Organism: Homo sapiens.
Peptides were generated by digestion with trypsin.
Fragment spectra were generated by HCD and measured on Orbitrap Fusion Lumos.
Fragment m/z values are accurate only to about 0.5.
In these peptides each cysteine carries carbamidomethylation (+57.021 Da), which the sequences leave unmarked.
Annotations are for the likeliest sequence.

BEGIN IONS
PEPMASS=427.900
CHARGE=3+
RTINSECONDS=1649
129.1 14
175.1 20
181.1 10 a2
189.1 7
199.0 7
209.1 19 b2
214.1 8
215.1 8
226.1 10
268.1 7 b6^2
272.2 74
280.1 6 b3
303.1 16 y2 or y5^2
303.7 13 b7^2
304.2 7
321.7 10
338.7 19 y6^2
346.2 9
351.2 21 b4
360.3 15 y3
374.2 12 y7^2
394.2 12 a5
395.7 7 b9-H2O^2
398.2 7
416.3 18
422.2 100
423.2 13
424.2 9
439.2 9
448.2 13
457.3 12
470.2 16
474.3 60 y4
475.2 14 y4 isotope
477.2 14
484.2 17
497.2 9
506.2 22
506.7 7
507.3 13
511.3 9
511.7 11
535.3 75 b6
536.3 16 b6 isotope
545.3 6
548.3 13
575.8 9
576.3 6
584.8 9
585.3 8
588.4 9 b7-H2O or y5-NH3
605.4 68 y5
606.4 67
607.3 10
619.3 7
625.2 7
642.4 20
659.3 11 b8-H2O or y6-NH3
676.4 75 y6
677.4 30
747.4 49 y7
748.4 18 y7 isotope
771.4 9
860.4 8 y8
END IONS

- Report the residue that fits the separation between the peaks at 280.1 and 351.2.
  Observed difference: 71.1. Matching residue: alanine (A). Residue mass: 71.0.

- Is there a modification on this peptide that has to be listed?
  No modification to report.

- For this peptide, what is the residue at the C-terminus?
  Lysine (K)

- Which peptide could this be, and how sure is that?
  HAAAALAAMNGRK
Estimated confidence: 99%

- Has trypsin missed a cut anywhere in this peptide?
  1 left uncut: after R12.

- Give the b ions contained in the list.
  b2, b3, b4, b6 and b7.